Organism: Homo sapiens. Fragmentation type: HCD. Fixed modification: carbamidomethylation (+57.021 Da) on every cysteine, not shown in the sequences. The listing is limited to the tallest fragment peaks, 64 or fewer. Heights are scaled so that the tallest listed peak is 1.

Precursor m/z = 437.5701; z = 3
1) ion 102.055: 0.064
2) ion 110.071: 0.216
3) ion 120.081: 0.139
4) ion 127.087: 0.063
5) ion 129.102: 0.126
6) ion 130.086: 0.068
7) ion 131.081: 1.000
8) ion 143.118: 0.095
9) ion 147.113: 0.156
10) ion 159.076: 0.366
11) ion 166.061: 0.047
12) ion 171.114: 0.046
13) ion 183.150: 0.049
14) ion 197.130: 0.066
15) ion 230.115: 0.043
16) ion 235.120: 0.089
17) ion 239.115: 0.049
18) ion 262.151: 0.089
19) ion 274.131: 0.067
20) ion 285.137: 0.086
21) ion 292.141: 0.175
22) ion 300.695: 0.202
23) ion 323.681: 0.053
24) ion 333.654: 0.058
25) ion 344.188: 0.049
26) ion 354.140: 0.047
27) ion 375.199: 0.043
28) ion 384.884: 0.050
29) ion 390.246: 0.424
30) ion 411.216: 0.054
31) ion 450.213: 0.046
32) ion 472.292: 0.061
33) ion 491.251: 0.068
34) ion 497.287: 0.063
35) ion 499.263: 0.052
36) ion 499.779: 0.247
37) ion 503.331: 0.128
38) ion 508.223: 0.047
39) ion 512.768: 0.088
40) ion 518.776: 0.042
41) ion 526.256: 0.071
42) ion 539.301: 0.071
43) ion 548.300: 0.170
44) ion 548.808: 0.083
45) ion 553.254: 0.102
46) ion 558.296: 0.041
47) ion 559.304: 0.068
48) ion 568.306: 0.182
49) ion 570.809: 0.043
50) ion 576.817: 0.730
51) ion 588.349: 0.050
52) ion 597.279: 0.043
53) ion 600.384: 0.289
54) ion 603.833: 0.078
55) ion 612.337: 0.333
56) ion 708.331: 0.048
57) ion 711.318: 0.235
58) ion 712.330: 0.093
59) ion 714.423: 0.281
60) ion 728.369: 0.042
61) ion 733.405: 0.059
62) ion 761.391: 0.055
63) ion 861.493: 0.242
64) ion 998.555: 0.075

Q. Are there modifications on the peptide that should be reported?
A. No.

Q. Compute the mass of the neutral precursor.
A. The value is 1309.688 Da, the product of (m/z − 1.00728) and 3.

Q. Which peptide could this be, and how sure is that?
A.
#1 SAGPHFNPLSRK (prob. 0.99)

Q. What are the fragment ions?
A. 110.071: imm(H); 120.081: imm(F); 129.102: y1-H2O; 130.086: y1-NH3; 131.081: a2; 147.113: y1; 159.076: b2; 235.120: int. PH; 285.137: int. HF; 292.141: int. GPH; 300.695: y5²⁺; 384.884: y10³⁺; 390.246: y3; 450.213: b5; 499.779: y8²⁺; 503.331: y4; 539.301: y9-H2O²⁺; 548.300: y9²⁺; 568.306: y10-NH3²⁺; 576.817: y10²⁺; 597.279: b6; 600.384: y5; 612.337: y11²⁺; 711.318: b7; 714.423: y6; 861.493: y7; 998.555: y8